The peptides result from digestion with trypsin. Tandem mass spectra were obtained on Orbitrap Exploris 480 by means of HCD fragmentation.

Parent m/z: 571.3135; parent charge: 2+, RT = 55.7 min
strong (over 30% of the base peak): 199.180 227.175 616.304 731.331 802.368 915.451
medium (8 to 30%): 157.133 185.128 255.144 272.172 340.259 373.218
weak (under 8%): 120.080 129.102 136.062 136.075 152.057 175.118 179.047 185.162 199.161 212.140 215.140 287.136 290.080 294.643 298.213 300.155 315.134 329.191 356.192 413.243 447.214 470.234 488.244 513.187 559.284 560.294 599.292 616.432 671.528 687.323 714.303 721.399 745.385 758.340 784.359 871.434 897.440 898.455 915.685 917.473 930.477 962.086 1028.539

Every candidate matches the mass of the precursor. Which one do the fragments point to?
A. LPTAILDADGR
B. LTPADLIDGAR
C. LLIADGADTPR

Which one? C, LLIADGADTPR. Looking at matched b and y ions, we get 2 for A, 3 for B and 12 for C.

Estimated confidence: 99%
Peak identities: y1 = 175.118; y2 = 272.172; y3 = 373.218; y4 = 488.244; y5 = 559.284; y6 = 616.304; y7 = 731.331; y8 = 802.368; y9 = 915.451; y10 = 1028.539; b2 = 227.175; b3 = 340.259; y2-NH3 = 255.144; y3-NH3 = 356.192; y4-H2O = 470.234; y7-NH3 = 714.303; y8-H2O = 784.359; y9-H2O = 897.440; a2 = 199.180; internal IA-CO = 157.133; internal IA = 185.128; internal LIA = 298.213; internal IAD = 300.155